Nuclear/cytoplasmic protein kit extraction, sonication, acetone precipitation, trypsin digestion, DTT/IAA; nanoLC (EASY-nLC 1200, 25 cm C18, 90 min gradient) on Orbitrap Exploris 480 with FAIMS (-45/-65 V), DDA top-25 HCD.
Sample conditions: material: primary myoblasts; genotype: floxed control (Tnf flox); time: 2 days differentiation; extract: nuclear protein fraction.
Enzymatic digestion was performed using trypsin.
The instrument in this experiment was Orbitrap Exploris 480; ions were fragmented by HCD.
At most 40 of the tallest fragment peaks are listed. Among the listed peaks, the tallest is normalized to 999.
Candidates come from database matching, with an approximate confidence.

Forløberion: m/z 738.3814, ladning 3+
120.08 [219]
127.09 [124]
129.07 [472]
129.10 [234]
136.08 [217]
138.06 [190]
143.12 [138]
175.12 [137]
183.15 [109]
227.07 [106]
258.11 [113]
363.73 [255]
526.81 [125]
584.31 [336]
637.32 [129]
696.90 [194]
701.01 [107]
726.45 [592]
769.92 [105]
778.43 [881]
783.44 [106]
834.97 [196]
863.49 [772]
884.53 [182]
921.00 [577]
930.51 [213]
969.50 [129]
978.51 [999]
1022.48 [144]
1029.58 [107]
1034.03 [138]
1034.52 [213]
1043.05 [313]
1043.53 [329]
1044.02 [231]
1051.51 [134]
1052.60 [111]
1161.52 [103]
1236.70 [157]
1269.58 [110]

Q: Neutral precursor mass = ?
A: 2212.122 Da [(m/z − 1.00728) × 3].

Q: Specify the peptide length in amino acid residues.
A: 21 residues.

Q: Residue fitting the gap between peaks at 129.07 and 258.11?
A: The distance between the peaks is 129.04, which fits the residue mass of glutamate (E), 129.04.

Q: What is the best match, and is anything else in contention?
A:
1. GAEDDGIYRPSPAGTPLELVR - secure

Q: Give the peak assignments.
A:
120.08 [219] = ?
127.09 [124] = ?
129.07 [472] = b2
129.10 [234] = ?
136.08 [217] = immonium Y
138.06 [190] = ?
143.12 [138] = ?
175.12 [137] = y1
183.15 [109] = ?
227.07 [106] = ?
258.11 [113] = b3
363.73 [255] = y6++
526.81 [125] = y10++
584.31 [336] = ?
637.32 [129] = ?
696.90 [194] = y13++
701.01 [107] = ?
726.45 [592] = y6
769.92 [105] = y14-NH3++
778.43 [881] = y14++
783.44 [106] = ?
834.97 [196] = y15++
863.49 [772] = y16++
884.53 [182] = y8
921.00 [577] = y17++
930.51 [213] = ?
969.50 [129] = y18-H2O++
978.51 [999] = y18++
1022.48 [144] = ?
1029.58 [107] = ?
1034.03 [138] = y19-H2O++
1034.52 [213] = y19-NH3++
1043.05 [313] = y19++
1043.53 [329] = ?
1044.02 [231] = ?
1051.51 [134] = ?
1052.60 [111] = y10
1161.52 [103] = b11
1236.70 [157] = y12
1269.58 [110] = ?

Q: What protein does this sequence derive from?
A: Striated muscle-specific serine/threonine-protein kinase (Speg, Q62407), residues 2369 to 2389.

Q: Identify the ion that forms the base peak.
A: The signal at m/z 978.51 is annotated y18++: the last 18 residues (DDGIYRPSPAGTPLELVR), charge 2+.